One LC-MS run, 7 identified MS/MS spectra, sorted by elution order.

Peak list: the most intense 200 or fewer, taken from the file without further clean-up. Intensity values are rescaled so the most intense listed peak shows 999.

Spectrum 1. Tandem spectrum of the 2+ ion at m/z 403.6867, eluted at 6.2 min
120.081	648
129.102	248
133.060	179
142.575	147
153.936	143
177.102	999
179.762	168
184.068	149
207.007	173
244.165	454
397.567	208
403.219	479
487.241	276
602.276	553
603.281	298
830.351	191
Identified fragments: a2 177.102 | imm. F 120.081 | y5 602.276 | y2 244.165 | y5 13C 603.281 | y1-H2O 129.102
Sequence: GFDNEPK
Conf.: 90%
Modified residues: none
Elemental formula: C35H51N9O13
Monoisotopic mass: 805.3606 Da
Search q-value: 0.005

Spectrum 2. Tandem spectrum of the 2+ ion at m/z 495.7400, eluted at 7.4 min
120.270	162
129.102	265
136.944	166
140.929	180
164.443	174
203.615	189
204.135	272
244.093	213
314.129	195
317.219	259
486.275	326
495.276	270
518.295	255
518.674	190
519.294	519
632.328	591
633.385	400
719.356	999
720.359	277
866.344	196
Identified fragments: y7 719.356 | y6 632.328 | y7 13C 720.359 | y2 204.135 | y1-H2O 129.102 | y3 317.219
Sequence: GDVSGEELGK
Conf.: 90%
Modified residues: none
Elemental formula: C40H67N11O18
Monoisotopic mass: 989.4666 Da
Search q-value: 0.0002

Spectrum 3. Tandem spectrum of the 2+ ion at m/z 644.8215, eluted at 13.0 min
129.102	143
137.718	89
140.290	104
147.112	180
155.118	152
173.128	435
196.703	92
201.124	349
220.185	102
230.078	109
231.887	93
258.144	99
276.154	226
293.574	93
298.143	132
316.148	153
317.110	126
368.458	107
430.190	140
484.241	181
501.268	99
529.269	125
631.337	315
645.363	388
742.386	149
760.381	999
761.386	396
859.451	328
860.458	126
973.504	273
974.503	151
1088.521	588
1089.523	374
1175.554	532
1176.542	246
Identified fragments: y6 760.381 | y9 1088.521 | y10 1175.554 | a2 173.128 | y6 13C 761.386 | y9 13C 1089.523 | b2 201.124 | y7 859.451 | y5 631.337 | y8 973.504 | y2 276.154 | y1 147.112 | b3 316.148 | y8 13C 974.503 | y6-H2O 742.386 | y1-H2O 129.102 | b4 430.190 | b3-H2O 298.143 | y7 13C 860.458 | internal SDN 317.110 | b5 529.269 | internal DN 230.078 | a5 501.268 | y2-H2O 258.144
Sequence: LSDNVENQIEK
Conf.: 99%
Modified residues: none
Elemental formula: C53H89N15O22
Monoisotopic mass: 1287.6307 Da
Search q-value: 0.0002

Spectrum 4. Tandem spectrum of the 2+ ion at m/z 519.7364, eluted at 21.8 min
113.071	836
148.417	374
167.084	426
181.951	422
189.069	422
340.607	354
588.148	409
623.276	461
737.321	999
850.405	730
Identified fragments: y6 737.321 | y7 850.405 | y5 623.276 | b2 189.069
Sequence: GMLNFEDGR
Conf.: 90%
Modified residues: none
Elemental formula: C43H67N13O15S
Monoisotopic mass: 1037.4600 Da
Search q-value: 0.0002

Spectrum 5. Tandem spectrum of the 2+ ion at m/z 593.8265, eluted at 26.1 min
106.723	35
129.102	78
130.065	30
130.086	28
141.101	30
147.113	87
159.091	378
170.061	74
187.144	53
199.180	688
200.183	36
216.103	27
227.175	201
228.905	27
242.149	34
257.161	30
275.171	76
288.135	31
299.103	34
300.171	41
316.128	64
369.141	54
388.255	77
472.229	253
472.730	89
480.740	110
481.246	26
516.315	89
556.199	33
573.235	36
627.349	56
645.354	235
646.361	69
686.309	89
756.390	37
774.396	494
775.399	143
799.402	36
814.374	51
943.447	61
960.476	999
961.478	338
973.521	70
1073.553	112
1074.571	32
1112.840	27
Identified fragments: y7 960.476 | a2 199.180 | y6 774.396 | imm. W 159.091 | y7 13C 961.478 | y7-NH3^2 472.229 | y5 645.354 | b2 227.175 | y6 13C 775.399 | y8 1073.553 | y7^2 480.740 | y4 516.315 | y7-NH3^2 13C 472.730 | y1 147.113 | y1-H2O 129.102 | y3 388.255 | y2 275.171 | y5 13C 646.361 | internal WE 316.128 | y7-NH3 943.447 | y5-H2O 627.349 | internal LW 300.171 | y6-H2O 756.390 | b6 799.402 | a2 13C 200.183 | internal QL 242.149 | internal WE-CO 288.135 | y2-H2O 257.161 | y1-NH3 130.086 | y7^2 13C 481.246
Sequence: LLWEEQLQK
Conf.: 99%
Modified residues: none
Elemental formula: C55H87N13O16
Monoisotopic mass: 1185.6394 Da
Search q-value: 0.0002

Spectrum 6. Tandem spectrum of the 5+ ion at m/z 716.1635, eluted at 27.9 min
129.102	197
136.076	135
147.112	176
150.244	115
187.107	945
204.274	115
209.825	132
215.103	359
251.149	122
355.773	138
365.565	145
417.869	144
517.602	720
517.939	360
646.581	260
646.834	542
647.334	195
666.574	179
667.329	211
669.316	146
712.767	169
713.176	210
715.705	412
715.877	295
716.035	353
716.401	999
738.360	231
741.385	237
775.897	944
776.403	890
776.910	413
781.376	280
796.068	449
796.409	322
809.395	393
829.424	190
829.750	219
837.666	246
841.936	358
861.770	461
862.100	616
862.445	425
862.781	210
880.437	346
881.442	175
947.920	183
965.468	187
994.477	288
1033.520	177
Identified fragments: a2 187.107 | y13^2 775.897 | y13^2 13C 776.403 | y13^3 517.602 | y22^3 13C 862.100 | y22^3 861.770 | y13^2 13C2 776.910 | b8 809.395 | y13^3 13C 517.939 | b2 215.103 | b9 880.437 | b10 994.477 | y19^3 741.385 | b7 738.360 | b6 667.329 | y1-H2O 129.102 | y21^3 829.424 | y1 147.112 | b9 13C 881.442 | parent-NH3^5 712.767 | b13-H2O^2 669.316 | imm. Y 136.076 | internal HI 251.149
Sequence: DVAMHIAAANPTYVSKEEVPEAEVEHEKEILK
Conf.: 90%
Modified residues: none
Elemental formula: C157H250N40O53S
Monoisotopic mass: 3575.7818 Da
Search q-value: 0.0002

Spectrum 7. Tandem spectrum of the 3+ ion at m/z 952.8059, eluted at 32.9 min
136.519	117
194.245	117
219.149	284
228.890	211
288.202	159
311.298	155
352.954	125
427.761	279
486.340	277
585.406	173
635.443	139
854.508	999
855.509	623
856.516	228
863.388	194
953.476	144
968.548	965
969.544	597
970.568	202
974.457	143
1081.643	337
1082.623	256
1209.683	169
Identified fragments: y8 854.508 | y9 968.548 | y8 13C 855.509 | y9 13C 969.544 | y10 1081.643 | a2 219.149 | y8^2 427.761 | y4 486.340 | y8 13C2 856.516 | b8 863.388 | y5 585.406 | y11 1209.683 | y2 288.202
Sequence: VFESEEAAQEAINNDQINPGDVVVIR
Conf.: 90%
Modified residues: none
Elemental formula: C122H194N34O45
Monoisotopic mass: 2855.3937 Da
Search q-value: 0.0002

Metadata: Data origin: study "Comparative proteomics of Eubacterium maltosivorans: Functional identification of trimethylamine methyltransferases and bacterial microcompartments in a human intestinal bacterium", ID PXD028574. The biological material was derived from Eubacterium maltosivorans. Experimental condition: material: cells; medium: basal medium with 2.5 g/L peptone and 2.5 g/L yeast extract; time: late exponential phase. Enzymatic digestion was performed using trypsin. The mass spectrometer used was Orbitrap Exploris 480, with HCD as the fragmentation method.